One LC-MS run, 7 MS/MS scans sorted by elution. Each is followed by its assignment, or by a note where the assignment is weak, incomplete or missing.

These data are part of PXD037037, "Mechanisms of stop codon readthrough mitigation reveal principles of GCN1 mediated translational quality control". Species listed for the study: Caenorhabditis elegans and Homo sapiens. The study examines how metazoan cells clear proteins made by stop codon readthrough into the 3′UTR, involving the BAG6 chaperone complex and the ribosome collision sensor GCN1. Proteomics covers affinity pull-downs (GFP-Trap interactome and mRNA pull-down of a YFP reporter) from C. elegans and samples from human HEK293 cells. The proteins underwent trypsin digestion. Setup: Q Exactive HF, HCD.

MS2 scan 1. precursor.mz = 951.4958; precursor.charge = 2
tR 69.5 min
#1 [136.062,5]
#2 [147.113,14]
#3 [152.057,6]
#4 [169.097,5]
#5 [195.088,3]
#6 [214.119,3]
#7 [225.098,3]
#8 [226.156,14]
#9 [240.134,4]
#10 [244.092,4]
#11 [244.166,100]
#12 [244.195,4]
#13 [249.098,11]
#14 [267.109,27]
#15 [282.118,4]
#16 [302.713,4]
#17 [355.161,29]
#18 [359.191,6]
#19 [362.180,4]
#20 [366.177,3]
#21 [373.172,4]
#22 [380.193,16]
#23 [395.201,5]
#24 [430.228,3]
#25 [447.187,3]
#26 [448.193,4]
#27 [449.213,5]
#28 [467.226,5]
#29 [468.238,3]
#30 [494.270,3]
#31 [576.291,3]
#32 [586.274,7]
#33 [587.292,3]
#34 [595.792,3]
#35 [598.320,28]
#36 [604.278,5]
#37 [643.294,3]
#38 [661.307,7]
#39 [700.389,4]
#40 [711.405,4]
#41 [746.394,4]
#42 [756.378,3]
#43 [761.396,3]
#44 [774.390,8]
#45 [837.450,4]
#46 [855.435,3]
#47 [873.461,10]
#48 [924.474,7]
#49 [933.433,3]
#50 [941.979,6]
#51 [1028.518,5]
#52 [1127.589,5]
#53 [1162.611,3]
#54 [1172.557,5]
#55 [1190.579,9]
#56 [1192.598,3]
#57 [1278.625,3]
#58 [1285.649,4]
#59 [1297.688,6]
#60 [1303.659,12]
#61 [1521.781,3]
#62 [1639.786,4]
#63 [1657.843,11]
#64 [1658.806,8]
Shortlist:
1. EHISHGIVSTEIPAADPK as its M+1 isotope (99%)
Modifications: none | Theoretical neutral mass: 1899.9690 Da | From protein: Transmembrane protein (CELE_Y37H2A.14, A5PEY0) | Order taken from the database: E1-H2, S9-E11, P13-A14
What each peak is:
  147.11 y(1)
  244.17 y(2)
  359.19 y(3)
  430.23 y(4)
  598.32 y(6)
  711.41 y(7)
  1028.52 y(10)
  1127.59 y(11)
  1297.69 y(13)
  1521.78 y(15)
  761.40 y(15)^2
  267.11 b(2)
  380.19 b(3)
  467.23 b(4)
  604.28 b(5)
  661.31 b(6)
  774.39 b(7)
  873.46 b(8)
  1190.58 b(11)
  595.79 b(11)^2
  1303.66 b(12)
  1657.84 b(16)
  226.16 y(2)-18
  924.47 y(9)-17
  249.10 b(2)-18
  362.18 b(3)-18
  449.21 b(4)-18
  586.27 b(5)-18
  643.29 b(6)-18
  756.38 b(7)-18
  855.44 b(8)-18
  1172.56 b(11)-18
  1285.65 b(12)-18
  1639.79 b(16)-18
  576.29 a(5)
  746.39 a(7)
  941.98 precursor-18^2
  169.10 int(PA)
  195.09 int(HG)
  225.10 int(SH)
  240.13 int(PAA)
  282.12 int(SHG)
  355.16 int(PAAD)
  395.20 int(ISHG)

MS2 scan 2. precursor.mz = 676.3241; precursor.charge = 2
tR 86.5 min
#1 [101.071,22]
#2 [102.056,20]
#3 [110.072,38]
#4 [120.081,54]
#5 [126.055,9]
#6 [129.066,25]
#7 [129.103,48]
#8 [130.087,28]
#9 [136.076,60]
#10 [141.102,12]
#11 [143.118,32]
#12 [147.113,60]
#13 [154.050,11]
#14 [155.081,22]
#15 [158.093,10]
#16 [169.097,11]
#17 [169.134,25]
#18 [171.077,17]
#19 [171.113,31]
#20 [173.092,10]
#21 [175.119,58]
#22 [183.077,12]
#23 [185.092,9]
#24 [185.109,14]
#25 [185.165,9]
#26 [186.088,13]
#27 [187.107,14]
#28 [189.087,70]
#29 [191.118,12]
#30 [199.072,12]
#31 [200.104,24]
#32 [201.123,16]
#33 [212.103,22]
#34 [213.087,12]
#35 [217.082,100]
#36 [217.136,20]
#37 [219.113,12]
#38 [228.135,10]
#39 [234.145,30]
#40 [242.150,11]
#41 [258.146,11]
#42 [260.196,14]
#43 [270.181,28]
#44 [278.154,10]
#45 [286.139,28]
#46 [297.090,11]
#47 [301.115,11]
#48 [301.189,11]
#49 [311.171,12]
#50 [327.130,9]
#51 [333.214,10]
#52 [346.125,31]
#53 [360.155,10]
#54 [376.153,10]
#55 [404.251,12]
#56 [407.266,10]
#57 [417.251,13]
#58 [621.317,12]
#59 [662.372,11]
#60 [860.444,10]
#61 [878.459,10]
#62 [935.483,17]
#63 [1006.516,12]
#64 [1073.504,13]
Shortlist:
1. SEEAGP[Oxidation]FDVAVSK (70%)
What each peak is:
  147.11 y(1)
  234.15 y(2)
  333.21 y(3)
  404.25 y(4)
  878.46 y(8)
  935.48 y(9)
  1006.52 y(10)
  217.08 b(2)
  346.13 b(3)
  129.10 y(1)-18
  130.09 y(1)-17
  860.44 y(8)-18
  199.07 b(2)-18
  189.09 a(2)
  258.15 int(AVS)
  270.18 int(VAV)
  286.14 int(DVA)
  376.15 int(P[Oxidation]FD)
  102.06 immonium E
  120.08 immonium F

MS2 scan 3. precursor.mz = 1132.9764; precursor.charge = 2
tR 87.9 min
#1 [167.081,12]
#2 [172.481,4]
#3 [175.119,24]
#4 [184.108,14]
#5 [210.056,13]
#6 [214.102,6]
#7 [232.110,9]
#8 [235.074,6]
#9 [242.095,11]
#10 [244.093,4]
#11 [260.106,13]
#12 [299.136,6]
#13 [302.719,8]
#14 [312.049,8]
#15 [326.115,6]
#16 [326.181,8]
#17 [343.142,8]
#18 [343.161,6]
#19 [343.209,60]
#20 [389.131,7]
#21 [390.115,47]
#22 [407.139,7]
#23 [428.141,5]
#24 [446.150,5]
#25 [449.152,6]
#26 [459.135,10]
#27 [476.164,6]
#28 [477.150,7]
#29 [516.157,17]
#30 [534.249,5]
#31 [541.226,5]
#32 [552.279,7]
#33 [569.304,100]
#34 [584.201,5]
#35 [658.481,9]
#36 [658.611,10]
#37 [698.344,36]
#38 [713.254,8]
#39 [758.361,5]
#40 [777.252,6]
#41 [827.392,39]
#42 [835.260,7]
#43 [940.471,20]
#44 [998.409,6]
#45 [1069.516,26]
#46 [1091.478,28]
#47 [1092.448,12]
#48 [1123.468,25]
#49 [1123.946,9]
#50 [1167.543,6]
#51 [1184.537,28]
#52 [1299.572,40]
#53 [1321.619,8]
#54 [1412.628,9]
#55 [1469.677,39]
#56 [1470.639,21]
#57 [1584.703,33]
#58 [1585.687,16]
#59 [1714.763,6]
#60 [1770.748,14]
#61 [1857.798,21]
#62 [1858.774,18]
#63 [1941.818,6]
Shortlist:
1. QMM[Oxidation]SGEDGLDDEIEEPEPAR as its M+1 isotope (98%)
Modifications: oxidation on M3 | Theoretical neutral mass: 2262.9257 Da | From protein: ABC-type antigen peptide transporter (haf-9, O44897) | Order taken from the database: Q1-M2, G5-E6, G8-L9, P16-E17, P18-A19
What each peak is:
  175.12 y(1)
  343.21 y(3)
  569.30 y(5)
  698.34 y(6)
  827.39 y(7)
  940.47 y(8)
  1069.52 y(9)
  1184.54 y(10)
  1299.57 y(11)
  1469.68 y(13)
  1584.70 y(14)
  1770.75 y(16)
  1857.80 y(17)
  260.11 b(2)
  407.14 b(3)
  326.18 y(3)-17
  552.28 y(5)-17
  242.10 b(2)-18
  343.14 b(3)-64
  389.13 b(3)-18
  390.12 b(3)-17
  476.16 b(4)-18
  477.15 b(4)-17
  777.25 b(7)-18
  835.26 b(8)-17
  232.11 a(2)
  1123.47 precursor-18^2
  1123.95 precursor-17^2
  235.07 int(M[Oxidation]S)

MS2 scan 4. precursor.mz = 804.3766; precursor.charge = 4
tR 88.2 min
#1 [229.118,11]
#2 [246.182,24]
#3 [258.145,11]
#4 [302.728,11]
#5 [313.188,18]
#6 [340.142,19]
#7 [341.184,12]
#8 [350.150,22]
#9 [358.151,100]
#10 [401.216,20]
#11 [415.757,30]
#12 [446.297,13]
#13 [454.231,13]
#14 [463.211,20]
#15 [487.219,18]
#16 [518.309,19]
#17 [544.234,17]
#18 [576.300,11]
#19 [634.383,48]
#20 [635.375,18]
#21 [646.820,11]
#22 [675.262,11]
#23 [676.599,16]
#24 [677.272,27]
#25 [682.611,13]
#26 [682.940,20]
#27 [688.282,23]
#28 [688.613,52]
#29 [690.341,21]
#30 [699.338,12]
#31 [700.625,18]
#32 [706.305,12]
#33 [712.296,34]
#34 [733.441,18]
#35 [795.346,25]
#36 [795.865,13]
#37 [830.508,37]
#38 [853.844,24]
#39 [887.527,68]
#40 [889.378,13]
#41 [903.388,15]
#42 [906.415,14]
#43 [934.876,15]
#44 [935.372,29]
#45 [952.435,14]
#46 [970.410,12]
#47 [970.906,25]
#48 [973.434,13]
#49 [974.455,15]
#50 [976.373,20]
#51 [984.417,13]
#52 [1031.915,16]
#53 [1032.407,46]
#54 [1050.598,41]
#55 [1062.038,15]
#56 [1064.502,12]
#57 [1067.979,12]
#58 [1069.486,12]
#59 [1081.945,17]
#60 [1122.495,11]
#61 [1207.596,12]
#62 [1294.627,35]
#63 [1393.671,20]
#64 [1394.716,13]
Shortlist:
1. GHYWMEGDNPEHRHDSNVYGPVSTSLVK as its M+3 isotope (50%)
2. GHYWMEGDNPEHRHDSN[Deamidated]VYGPVSTSLVK as its M+2 isotope (35%)
The extra dalton could be deamidation or an isotope peak.
From protein: Mitochondrial inner membrane protease subunit 2 (immp-2, Q9N371)
What each peak is (first sequence):
  246.18 y(2)
  446.30 y(4)
  634.38 y(6)
  733.44 y(7)
  830.51 y(8)
  415.76 y(8)^2
  887.53 y(9)
  1050.60 y(10)
  358.15 b(3)
  544.23 b(4)
  675.26 b(5)
  976.37 b(8)
  1031.92 b(17)^2
  688.28 b(17)^3
  340.14 b(3)-18
  341.18 int(GPVS)
  688.61 b(17)^3+i

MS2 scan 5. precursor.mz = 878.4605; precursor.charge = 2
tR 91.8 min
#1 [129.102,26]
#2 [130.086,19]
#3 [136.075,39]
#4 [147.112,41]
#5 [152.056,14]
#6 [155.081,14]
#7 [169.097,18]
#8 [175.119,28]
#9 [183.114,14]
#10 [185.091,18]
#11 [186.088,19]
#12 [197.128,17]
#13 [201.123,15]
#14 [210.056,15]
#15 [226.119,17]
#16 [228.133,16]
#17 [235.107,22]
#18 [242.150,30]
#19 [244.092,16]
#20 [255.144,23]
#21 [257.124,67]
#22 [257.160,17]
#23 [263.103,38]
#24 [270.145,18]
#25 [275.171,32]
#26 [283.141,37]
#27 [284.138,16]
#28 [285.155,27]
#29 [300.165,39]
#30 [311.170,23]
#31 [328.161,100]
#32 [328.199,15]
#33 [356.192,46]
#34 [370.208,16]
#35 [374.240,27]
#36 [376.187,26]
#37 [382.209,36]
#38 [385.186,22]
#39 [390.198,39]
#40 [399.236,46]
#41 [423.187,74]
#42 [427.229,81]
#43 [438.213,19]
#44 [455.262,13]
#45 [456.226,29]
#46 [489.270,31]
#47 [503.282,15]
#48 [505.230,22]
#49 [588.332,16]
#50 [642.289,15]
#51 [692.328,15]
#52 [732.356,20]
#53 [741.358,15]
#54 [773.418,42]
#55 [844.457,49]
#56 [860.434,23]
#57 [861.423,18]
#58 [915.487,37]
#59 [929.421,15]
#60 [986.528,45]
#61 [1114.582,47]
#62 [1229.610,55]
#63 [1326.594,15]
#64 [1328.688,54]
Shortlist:
1. AAGGAVVDGAAAAGGAVVDGAK as its M+1 isotope (99%)
Modifications: none | Theoretical neutral mass: 1753.8959 Da | From protein: Dauer Up-Regulated (dur-1, H9G2U2) | Order taken from the database: A1-G4, G9-A10, G14-A16, G20-A21
What each peak is:
  147.11 y(1)
  275.17 y(3)
  390.20 y(4)
  489.27 y(5)
  588.33 y(6)
  773.42 y(9)
  844.46 y(10)
  915.49 y(11)
  986.53 y(12)
  1114.58 y(14)
  1229.61 y(15)
  1328.69 y(16)
  257.12 b(4)
  328.16 b(5)
  427.23 b(6)
  129.10 y(1)-18
  130.09 y(1)-17
  201.12 y(2)-17
  257.16 y(3)-18
  300.17 a(5)
  399.24 a(6)
  186.09 int(AGG)
  228.13 int(GAV)
  244.09 int(DGA)
  285.16 int(GGAV)

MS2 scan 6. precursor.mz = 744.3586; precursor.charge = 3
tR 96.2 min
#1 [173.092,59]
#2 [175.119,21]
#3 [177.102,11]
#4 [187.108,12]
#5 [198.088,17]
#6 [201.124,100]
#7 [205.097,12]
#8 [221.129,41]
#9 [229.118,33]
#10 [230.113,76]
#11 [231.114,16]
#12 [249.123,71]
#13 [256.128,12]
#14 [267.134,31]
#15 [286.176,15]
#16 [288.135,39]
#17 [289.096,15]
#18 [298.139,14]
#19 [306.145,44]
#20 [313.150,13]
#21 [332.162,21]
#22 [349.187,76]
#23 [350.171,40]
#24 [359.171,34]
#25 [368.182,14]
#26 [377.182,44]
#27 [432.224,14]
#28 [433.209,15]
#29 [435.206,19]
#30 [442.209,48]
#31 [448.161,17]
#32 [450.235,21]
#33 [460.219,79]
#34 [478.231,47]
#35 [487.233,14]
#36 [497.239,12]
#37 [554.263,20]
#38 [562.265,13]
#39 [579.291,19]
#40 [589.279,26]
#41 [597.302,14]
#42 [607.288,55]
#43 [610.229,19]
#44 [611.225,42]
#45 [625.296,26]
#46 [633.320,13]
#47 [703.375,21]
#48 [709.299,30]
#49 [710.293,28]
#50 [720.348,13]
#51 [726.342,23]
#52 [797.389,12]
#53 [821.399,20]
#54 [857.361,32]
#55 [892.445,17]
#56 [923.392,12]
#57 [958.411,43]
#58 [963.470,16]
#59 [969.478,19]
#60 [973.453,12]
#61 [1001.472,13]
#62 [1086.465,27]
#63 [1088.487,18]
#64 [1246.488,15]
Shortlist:
1. DLSSSFVEHQM[Oxidation]HIAQLSER as its M+1 isotope (45%)
What each peak is:
  175.12 y(1)
  703.38 y(6)
  797.39 y(13)^2
  1001.47 y(17)^2
  229.12 b(2)
  969.48 y(17)-64^2
  298.14 b(3)-18
  201.12 a(2)

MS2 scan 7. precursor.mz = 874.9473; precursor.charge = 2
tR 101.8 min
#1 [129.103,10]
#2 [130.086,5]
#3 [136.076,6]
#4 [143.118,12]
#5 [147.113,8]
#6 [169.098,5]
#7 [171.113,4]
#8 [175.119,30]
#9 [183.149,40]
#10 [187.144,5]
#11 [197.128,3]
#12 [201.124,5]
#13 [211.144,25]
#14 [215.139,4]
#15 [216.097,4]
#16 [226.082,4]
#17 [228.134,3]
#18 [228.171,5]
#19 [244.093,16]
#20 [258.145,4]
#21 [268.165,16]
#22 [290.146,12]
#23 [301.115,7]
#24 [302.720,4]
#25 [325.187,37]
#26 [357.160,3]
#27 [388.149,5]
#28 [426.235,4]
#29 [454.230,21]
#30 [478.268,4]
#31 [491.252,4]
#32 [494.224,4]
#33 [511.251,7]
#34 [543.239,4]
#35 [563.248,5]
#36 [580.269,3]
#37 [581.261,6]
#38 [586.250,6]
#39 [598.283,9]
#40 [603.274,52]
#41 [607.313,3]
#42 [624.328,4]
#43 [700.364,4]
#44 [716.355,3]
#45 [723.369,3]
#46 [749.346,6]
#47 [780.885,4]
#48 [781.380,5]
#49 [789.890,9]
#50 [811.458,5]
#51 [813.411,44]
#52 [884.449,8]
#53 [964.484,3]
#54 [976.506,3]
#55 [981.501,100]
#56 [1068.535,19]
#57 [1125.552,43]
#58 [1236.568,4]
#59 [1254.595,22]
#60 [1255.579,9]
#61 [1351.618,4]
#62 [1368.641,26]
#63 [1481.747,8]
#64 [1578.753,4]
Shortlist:
1. GLPLNEGSPAPLPSEDR (99%)
Modifications: none | Theoretical neutral mass: 1747.8741 Da | From protein: Mitochondrial Ribosomal Protein, Large (mrpl-12, O18180) | Order taken from the database: G1-L2, P13-E15
What each peak is:
  175.12 y(1)
  290.15 y(2)
  603.27 y(5)
  716.36 y(6)
  813.41 y(7)
  884.45 y(8)
  981.50 y(9)
  491.25 y(9)^2
  1068.54 y(10)
  1125.55 y(11)
  1254.60 y(12)
  1368.64 y(13)
  789.89 y(15)^2
  171.11 b(2)
  268.17 b(3)
  624.33 b(6)
  586.25 y(5)-17
  964.48 y(9)-17
  1351.62 y(13)-17
  780.89 y(15)-18^2
  781.38 y(15)-17^2
  478.27 b(5)-17
  607.31 b(6)-17
  143.12 a(2)
  169.10 int(PA)
  183.15 int(LP-28)
  211.14 int(LP)
  216.10 int(NE-28)
  226.08 int(NE-18)
  228.13 int(LN)
  244.09 int(NE)
  301.12 int(NEG)
  325.19 int(PLN)
  388.15 int(NEGS)
  454.23 int(PLNE)
  511.25 int(PLNEG)
  598.28 int(PLNEGS)